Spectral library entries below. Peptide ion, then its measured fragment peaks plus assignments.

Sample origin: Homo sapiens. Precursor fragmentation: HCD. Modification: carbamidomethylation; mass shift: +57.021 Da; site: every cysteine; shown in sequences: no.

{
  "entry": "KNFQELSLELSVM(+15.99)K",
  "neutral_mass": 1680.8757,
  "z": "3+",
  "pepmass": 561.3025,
  "mz": [120.081,129.103,130.087,136.076,143.118,147.113,159.092,171.113,173.129,201.124,215.140,243.135,255.020,256.004,284.010,294.148,295.111,297.032,315.041,393.216,396.891,396.932,415.215,416.254,418.235,424.219,454.982,456.016,471.755,474.026,479.971,480.251,496.999,505.936,507.972,509.992,518.272,529.334,545.288,555.628,590.521,593.334,595.333,647.317,658.379,666.335,701.853,704.366,712.347,722.377,757.382,758.396,760.399,773.382,803.392,829.424,835.461,847.437,858.492,922.499,942.517,960.516,1089.557,1495.168],
  "i": [6,26,5,5,33,6,6,9,10,20,5,21,5,5,44,24,7,5,7,10,9,5,10,6,6,16,6,17,6,25,5,63,36,7,6,49,7,8,16,9,6,89,8,70,20,28,72,8,6,93,6,100,32,6,9,40,31,50,7,49,7,24,39,6],
  "ion": ["F immonium","y1-H2O","y1-NH3","","","y1","","","internal LS-CO","internal LS","internal EL-CO","internal EL","","","","y2","","","","y3","","","b7-H2O++","y4-CH4SO","y7++","b7++","","","b8-H2O++","","","y4","","","","","b4","y5-CH4SO","b9++","precursor-NH3+++","","y5","","b5","y6-CH4SO","","","y6-H2O","","y6","","","b6","","","b7-H2O","y7","b7","y8-CH4SO","y8","b8-H2O","b8","b9",""]
}
Estimated confidence: confident, 99%